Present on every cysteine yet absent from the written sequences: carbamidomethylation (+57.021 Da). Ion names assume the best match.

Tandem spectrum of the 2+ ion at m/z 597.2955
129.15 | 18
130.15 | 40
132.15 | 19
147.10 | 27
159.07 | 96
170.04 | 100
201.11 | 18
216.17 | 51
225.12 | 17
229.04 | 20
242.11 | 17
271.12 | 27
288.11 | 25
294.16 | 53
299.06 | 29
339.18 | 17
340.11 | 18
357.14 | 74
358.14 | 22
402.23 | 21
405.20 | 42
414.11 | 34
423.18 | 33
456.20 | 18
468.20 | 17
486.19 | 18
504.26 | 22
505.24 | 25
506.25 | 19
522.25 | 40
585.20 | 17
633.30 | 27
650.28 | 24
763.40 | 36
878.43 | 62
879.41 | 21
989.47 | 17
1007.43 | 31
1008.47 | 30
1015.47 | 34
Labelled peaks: 147.10 y1 +K, 294.16 y2 +F, 423.18 y3 +E, 522.25 y4 +V, 650.28 y5 +Q, 763.40 y6 +I, 878.43 y7 +D, 1007.43 y8 +E, 129.15 y1-H2O, 405.20 y3-H2O, 505.24 y4-NH3, 633.30 y5-NH3, 989.47 y8-H2O, 299.06 b2-NH3, 288.11 a2, 504.26 y4-H2O or y8^2, 879.41 y7 M+1
Possible sequences:
1. WEDIQVEFK (0.99)
Mods: none
Theoretical neutral mass: 1192.5764 Da
Precursor mass error: +0.0 ppm
Cleavages seen: 8 of 8
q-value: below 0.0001

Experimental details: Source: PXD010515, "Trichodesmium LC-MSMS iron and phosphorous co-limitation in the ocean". Sampled organism(s): Trichodesmium erythraeum IMS101. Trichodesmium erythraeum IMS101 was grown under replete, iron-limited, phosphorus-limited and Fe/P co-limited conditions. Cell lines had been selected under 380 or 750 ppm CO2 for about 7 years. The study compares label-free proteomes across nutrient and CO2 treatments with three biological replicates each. Sample conditions: strain: IMS101. The protease here was trypsin. Mass spectrometer: Orbitrap Fusion. Expect fragment mass errors of up to 0.5 m/z.